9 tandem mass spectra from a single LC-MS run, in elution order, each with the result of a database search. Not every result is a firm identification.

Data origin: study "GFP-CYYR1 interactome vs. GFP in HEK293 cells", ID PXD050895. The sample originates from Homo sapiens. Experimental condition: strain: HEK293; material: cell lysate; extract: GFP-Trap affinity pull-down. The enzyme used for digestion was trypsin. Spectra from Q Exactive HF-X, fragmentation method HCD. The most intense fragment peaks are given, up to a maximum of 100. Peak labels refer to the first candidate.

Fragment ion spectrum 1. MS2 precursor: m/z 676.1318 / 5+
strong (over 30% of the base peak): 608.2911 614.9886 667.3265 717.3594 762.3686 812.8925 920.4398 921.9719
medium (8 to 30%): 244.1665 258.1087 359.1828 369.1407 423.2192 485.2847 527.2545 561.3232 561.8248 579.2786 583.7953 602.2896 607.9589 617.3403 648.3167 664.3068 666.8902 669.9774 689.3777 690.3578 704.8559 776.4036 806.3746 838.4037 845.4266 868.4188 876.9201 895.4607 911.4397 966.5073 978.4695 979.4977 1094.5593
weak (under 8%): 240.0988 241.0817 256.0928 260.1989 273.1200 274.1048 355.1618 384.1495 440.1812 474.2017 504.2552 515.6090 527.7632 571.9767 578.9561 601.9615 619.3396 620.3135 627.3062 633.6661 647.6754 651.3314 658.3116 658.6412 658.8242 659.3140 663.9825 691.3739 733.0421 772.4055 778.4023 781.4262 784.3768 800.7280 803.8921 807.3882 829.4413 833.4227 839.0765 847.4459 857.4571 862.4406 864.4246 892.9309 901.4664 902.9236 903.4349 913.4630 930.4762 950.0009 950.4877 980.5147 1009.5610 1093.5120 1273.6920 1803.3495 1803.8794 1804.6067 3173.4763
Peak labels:
y2: 244.17
y6: 620.31
y7: 717.36
y7 2+: 359.18
y8: 864.42
y10: 978.47
y11: 1093.51
b12 2+: 772.41
b14 2+: 857.46
b14 3+: 571.98
b15 2+: 921.97
b15 3+: 614.99
b17 3+: 690.36
b18 3+: 733.04
b22 3+: 838.40
y6-H2O: 602.29
y9-H2O: 903.43
b15-NH3 2+: 913.46
internal PEQ: 355.16
internal PCTTA: 474.20
ID: REYKPKPREPFDLGEPEQSN(+0.98)GGFPCTTAPK
Conf.: 80%
Lower-ranked matches: REYKPKPREPFDLGEPEQ(+0.98)SNGGFPCTTAPK (prob. 5%)

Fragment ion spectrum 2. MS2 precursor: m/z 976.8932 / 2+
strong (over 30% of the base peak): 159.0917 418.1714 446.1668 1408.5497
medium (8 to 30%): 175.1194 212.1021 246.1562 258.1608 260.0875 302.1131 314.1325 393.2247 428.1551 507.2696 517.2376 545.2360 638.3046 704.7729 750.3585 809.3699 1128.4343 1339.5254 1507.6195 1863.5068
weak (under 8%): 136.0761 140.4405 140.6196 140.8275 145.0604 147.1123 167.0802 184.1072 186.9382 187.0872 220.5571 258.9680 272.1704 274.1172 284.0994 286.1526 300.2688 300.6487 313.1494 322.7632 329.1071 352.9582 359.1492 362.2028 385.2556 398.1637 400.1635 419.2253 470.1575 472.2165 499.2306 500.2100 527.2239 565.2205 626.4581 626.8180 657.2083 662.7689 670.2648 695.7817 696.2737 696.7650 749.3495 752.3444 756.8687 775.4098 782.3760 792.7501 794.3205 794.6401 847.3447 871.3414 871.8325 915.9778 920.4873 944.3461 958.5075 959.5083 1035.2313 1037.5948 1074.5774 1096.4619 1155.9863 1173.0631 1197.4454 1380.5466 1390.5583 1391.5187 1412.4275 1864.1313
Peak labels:
y1: 175.12
y2: 246.16
y3: 393.22
y4: 507.27
y5: 638.30
y6: 752.34
y7: 809.37
y13: 1408.55
y13 2+: 704.77
y14: 1507.62
y15 2+: 847.34
b2: 145.06
b3: 260.09
b4: 446.17
b5: 545.24
y13-H2O: 1390.56
y13-NH3: 1391.52
y13-H2O 2+: 695.78
y13-NH3 2+: 696.27
b4-H2O: 428.16
b5-H2O: 527.22
a4: 418.17
a5: 517.24
internal PS(-18.01): 167.08
internal NP-CO: 184.11
internal NP: 212.10
internal WV-CO: 258.16
internal DW-CO: 274.12
internal WV: 286.15
internal DW: 302.11
Imm-W: 159.09
ID: SGDWVCP(+15.99)NPS(-18.01)CGNMNFAR
Conf.: 50%
Lower-ranked matches: SGDWVCPNP(+15.99)S(-18.01)CGNMNFAR (prob. 40%)

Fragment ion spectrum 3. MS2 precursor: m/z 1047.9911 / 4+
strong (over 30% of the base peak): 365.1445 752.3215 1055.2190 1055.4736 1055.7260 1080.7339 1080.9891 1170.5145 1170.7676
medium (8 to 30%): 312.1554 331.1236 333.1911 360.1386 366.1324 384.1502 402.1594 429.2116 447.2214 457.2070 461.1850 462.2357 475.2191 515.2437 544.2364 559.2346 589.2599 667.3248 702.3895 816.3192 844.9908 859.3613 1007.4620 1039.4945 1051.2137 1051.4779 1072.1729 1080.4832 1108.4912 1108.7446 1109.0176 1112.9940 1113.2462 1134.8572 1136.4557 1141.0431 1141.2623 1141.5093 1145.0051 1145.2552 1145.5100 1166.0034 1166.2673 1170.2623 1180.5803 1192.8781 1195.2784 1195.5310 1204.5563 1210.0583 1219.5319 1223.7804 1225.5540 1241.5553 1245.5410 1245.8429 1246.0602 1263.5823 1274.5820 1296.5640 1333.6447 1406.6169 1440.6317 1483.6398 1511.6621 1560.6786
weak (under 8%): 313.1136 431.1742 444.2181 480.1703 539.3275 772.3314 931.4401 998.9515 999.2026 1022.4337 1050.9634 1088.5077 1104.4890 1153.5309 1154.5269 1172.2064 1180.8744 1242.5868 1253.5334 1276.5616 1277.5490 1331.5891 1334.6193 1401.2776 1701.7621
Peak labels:
y8: 1055.47
b4: 402.16
b5: 515.24
b11: 1170.51
b14: 1511.66
b19 2+: 1051.48
y4-H2O: 544.24
y9-H2O: 1108.49
b4-H2O: 384.15
ID: QEGSLCAQHCLNNLLQGEYFSPVELSSIAHQLDEEER at M+2
Conf.: 25%

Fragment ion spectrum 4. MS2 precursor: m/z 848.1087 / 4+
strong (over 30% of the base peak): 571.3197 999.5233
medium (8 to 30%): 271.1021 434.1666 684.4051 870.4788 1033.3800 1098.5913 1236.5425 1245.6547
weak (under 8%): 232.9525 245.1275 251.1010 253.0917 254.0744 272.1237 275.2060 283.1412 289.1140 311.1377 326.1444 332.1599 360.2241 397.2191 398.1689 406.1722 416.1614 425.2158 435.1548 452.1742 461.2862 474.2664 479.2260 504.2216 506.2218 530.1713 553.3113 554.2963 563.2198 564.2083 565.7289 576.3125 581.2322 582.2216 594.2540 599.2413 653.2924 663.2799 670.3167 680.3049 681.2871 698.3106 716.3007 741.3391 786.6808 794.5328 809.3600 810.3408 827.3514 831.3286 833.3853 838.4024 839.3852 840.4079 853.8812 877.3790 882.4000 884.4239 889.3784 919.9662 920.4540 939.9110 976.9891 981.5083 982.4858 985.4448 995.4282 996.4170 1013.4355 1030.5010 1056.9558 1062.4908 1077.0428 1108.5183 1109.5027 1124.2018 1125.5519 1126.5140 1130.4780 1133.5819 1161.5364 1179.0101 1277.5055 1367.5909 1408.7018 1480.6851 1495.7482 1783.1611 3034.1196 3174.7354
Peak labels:
y2: 275.21
y3: 461.29
y4: 576.31
y7: 920.45
y12: 1367.59
y13: 1480.69
y15 2+: 853.88
y16 2+: 882.40
y17 2+: 939.91
y18 2+: 1013.44
y19 2+: 1056.96
y20 2+: 1130.48
y21 2+: 1179.01
y22 2+: 1236.54
b4: 504.22
b6: 716.30
b7: 831.33
b7 2+: 416.16
b9: 1033.38
b10 2+: 565.73
b11: 1277.51
ID: MRSEPDDSDPFSFDGPEIM(+15.99)GCT(-18.01)GCQIDWKK
Conf.: 80%

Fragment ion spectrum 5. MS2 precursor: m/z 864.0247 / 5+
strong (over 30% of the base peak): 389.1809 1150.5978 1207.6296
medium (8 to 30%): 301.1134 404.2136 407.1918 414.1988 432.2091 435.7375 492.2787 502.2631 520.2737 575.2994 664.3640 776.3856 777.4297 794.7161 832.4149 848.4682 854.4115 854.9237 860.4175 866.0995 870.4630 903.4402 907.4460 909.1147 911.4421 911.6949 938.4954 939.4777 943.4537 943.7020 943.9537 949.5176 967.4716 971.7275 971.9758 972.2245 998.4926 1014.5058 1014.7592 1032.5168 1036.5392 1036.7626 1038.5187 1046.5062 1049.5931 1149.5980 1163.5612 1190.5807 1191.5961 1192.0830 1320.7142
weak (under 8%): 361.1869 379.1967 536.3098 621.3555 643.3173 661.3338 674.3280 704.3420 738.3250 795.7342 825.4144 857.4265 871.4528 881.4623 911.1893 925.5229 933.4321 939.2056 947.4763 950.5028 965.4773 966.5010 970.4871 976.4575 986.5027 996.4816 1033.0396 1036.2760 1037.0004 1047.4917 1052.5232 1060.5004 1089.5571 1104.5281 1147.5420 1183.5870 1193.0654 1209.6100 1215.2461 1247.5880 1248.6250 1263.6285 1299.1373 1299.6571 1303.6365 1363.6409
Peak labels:
y5: 621.36
y7: 881.46
y8: 938.50
y9: 1052.52
y10: 1149.60
y10 2+: 575.30
y11: 1263.63
y15 2+: 907.45
y19 2+: 1163.56
y20 2+: 1192.08
y21 2+: 1248.63
y22 2+: 1299.14
y23 2+: 1363.64
b5: 432.21
b7: 674.33
b8: 860.42
b18 2+: 967.47
b22 2+: 1183.59
b4-H2O: 301.11
b5-H2O: 414.20
b20-H2O 2+: 1060.50
a5: 404.21
a8: 832.41
y10 isotope: 1150.60
ID: SSSGLLEWESKSDALETLGFLN(+0.98)HYQMKNPNGPYPYTLK
Conf.: 45%
Lower-ranked matches: SSSGLLEWESKSDALETLGFLNHYQ(+0.98)MKNPNGPYPYTLK (prob. 25%); SSSGLLEWESKSDALETLGFLNHYQMKNPNGPYPYTLK at M+1 (prob. 10%); SSSGLLEWESKSDALETLGFLNHYQMKN(+0.98)PNGPYPYTLK (prob. 5%)

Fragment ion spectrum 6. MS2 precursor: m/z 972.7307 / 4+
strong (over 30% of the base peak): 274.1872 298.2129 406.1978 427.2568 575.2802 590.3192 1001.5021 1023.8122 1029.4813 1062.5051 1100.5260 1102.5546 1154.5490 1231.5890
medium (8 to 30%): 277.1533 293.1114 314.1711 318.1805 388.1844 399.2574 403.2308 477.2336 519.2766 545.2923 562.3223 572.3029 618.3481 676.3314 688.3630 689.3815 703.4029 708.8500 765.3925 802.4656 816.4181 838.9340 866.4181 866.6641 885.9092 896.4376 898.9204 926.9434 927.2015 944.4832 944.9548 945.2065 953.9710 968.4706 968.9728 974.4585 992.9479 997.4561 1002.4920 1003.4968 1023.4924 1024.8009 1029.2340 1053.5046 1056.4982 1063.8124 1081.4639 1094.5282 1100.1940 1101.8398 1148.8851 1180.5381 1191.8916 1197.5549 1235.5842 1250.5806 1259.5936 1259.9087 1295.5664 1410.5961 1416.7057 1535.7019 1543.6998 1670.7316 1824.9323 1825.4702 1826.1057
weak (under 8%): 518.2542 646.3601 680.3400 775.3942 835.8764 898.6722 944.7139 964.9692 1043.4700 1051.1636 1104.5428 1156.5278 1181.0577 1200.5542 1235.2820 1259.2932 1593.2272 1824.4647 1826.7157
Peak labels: none
ID: unassigned

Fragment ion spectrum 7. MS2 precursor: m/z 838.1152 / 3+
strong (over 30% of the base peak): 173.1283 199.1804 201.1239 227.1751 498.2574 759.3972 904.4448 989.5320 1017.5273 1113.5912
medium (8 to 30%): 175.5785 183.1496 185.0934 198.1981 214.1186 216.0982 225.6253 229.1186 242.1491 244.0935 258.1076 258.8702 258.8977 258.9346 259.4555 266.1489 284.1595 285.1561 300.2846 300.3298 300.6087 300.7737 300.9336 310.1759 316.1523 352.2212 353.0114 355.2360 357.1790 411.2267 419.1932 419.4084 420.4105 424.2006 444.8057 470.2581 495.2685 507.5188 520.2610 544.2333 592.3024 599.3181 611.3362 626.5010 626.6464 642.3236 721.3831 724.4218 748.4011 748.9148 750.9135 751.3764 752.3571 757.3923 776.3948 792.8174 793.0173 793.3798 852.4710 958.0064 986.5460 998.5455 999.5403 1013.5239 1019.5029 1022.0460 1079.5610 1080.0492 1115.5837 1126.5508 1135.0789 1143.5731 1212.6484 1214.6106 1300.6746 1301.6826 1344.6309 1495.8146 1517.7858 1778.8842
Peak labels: none
ID: unidentified

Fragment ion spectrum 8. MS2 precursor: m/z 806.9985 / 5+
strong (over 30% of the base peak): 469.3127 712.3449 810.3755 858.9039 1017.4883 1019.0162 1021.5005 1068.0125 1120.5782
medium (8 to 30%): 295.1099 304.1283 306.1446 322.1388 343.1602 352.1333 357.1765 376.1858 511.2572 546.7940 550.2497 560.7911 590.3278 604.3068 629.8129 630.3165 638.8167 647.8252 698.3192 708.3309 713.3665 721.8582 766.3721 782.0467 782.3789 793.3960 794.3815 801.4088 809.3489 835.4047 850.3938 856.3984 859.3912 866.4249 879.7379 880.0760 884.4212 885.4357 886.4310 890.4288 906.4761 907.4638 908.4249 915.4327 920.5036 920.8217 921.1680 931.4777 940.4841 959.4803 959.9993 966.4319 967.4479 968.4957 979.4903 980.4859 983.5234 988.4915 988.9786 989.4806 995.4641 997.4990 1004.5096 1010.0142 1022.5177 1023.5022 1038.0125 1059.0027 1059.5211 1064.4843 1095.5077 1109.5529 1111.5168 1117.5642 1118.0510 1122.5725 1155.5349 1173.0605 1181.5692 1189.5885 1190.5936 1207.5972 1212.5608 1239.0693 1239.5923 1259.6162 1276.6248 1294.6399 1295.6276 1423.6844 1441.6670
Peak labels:
y4: 469.31
y7: 810.38
y9: 980.49
y10: 1095.51
y16 2+: 858.90
y17 2+: 915.43
y18 2+: 988.98
y19 2+: 1017.49
y20 2+: 1068.01
y20 3+: 712.34
y22 2+: 1181.57
y23 2+: 1239.07
y24 2+: 1295.63
b6: 793.40
b7: 906.48
b8: 1021.50
b8 2+: 511.26
b9: 1120.58
b9 2+: 560.79
b10: 1207.60
b10 2+: 604.31
b11: 1294.64
b11 2+: 647.83
b14 2+: 835.40
b26 3+: 979.49
y16-NH3 2+: 850.39
y19-H3PO4 2+: 968.50
y20-H2O 2+: 1059.00
y22-NH3 2+: 1173.06
b10-H2O: 1189.59
b10-NH3: 1190.59
b11-H2O: 1276.62
b11-H2O 2+: 638.82
b12-H2O: 1423.68
b15-H2O 2+: 890.43
b18-H2O 2+: 1019.02
internal SSF-H2O: 304.13
internal TGF: 306.14
internal SSF: 322.14
internal DQV: 343.16
internal QLD: 357.18
internal FLD: 376.19
y18 2+ isotope: 989.48
ID: LVEWHQLDVSSFLDQVTGFLGEHGQLDGLSSS(+79.97)PPKK
Conf.: 80%
Lower-ranked matches: LVEWHQLDVSSFLDQVTGFLGEHGQLDGLSS(+79.97)SPPKK (prob. 10%); LVEWHQLDVSSFLDQVTGFLGEHGQLDGLS(+79.97)SSPPKK (prob. 5%)

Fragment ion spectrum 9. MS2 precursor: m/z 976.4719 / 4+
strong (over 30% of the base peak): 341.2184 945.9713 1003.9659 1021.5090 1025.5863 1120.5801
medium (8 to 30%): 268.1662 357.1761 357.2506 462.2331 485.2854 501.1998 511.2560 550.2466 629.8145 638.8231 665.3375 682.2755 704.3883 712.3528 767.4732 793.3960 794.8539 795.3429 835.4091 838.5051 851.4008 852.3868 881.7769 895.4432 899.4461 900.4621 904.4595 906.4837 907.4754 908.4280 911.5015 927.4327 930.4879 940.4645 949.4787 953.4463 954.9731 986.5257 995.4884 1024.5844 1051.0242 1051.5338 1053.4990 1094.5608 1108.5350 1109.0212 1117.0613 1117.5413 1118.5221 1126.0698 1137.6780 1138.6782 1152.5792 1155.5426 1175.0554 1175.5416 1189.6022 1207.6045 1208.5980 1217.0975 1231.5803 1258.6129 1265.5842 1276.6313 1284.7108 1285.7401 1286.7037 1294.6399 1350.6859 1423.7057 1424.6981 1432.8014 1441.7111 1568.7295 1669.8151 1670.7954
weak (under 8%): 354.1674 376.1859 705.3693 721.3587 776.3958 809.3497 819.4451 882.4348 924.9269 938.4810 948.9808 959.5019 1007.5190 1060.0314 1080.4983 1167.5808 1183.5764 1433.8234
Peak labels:
y3: 341.22
y6: 682.28
y8: 852.39
y10: 1080.50
y12: 1265.58
y15 2+: 794.85
y16 2+: 851.40
y17 2+: 924.93
y18 2+: 953.45
y19 2+: 1003.97
y20 2+: 1053.50
y21 2+: 1117.54
y22 2+: 1175.06
y23 2+: 1231.58
b5: 665.34
b6: 793.40
b7: 906.48
b8: 1021.51
b8 2+: 511.26
b9: 1120.58
b10: 1207.60
b11: 1294.64
b12: 1441.71
b12 2+: 721.36
b14: 1669.82
b14 2+: 835.41
b15 2+: 899.45
b16 2+: 948.98
y12-H3PO4: 1167.58
y18-H3PO4 2+: 904.46
y19-H3PO4 2+: 954.97
y21-H2O 2+: 1108.54
y21-NH3 2+: 1109.02
y22-H3PO4 2+: 1126.07
b10-H2O: 1189.60
b11-H2O: 1276.63
b11-H2O 2+: 638.82
b12-H2O: 1423.71
b12-NH3: 1424.70
b12-H2O 2+: 712.35
b16-NH3 2+: 940.46
internal QLD: 357.18
internal FLD: 376.19
b16 2+ isotope: 949.48
b10 isotope: 1208.60
ID: LVEWHQLDVSSFLDQVTGFLGEHGQLDGLSSS(+79.97)PPK
Conf.: 55%
Lower-ranked matches: LVEWHQLDVSSFLDQVTGFLGEHGQLDGLS(+79.97)SSPPK (prob. 25%); LVEWHQLDVSSFLDQVTGFLGEHGQLDGLSS(+79.97)SPPK (prob. 15%)